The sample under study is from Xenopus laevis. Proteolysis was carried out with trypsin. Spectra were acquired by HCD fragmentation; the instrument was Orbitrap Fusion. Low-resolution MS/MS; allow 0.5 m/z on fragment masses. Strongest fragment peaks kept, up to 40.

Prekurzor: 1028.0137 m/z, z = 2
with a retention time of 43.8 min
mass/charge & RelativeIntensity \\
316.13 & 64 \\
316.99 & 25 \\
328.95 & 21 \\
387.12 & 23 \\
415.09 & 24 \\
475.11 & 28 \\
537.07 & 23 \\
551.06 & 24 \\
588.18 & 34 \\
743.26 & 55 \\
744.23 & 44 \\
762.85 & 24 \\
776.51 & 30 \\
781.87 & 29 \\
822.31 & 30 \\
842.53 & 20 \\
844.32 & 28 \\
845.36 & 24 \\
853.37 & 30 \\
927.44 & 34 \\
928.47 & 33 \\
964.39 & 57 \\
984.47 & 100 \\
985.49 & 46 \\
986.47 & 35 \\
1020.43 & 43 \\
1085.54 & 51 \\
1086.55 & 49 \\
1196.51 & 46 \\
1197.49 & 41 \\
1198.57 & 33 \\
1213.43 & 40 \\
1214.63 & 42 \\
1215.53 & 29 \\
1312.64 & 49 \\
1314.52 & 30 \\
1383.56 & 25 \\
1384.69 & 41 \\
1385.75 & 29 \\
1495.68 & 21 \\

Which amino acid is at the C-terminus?
K, that is, lysine.

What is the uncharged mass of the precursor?
2054.013 Da, obtained as 2 × (m/z − 1.00728).

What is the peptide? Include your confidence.
SPMVEQAVQTGPLENQAQK
Match confidence: almost certain

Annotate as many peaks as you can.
{"y9": 984.47, "b3": 316.13, "b7": 743.26, "y10": 1085.54, "y12": 1312.64, "y9 iso1": 985.49, "y11": 1213.43, "y5": 588.18, "y8": 927.44, "y13": 1383.56, "b4": 415.09, "a4": 387.12, "b8": 842.53}